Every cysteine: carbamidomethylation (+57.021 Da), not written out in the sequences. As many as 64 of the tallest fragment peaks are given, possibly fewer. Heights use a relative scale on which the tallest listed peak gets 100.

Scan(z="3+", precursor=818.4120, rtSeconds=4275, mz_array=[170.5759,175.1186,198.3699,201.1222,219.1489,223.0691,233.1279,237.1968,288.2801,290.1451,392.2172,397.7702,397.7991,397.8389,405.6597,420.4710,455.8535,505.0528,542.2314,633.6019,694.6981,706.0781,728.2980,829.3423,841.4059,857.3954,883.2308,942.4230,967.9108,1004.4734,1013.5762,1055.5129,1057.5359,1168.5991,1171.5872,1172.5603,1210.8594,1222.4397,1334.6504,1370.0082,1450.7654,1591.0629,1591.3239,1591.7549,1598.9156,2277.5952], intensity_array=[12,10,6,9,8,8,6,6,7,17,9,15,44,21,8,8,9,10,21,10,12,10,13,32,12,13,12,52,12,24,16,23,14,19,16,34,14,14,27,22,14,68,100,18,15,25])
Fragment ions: 942.4230 -> y8+, 1172.5603 -> b11+, 829.3423 -> y7+, 1004.4734 -> b9+, 1055.5129 -> y9+, 542.2314 -> y4+, 1168.5991 -> y10+, 290.1451 -> y2+, 728.2980 -> y6+, 841.4059 -> b8+, 175.1186 -> y1+
Rank 1: IPSNSDVQYPALLILTADHDDR (secure, 99%)
Formula: C107H169N29O37
Calculated mass: 2452.2234 Da
Error: -3.8 ppm
Explained intensity: 29%
Backbone bonds with an ion: 11 of 21
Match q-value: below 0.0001
Source protein: Prolyl endopeptidase (W8GKU3)
Taxon: Schistosoma mansoni
Observed mass: 2452.214 Da

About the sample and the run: Organism(s): Schistosoma mansoni. The sample: material: esophageal fragment of adult worm; time: adult, 45 days after mouse infection. enzyme=trypsin. These spectra were measured on Q Exactive HF.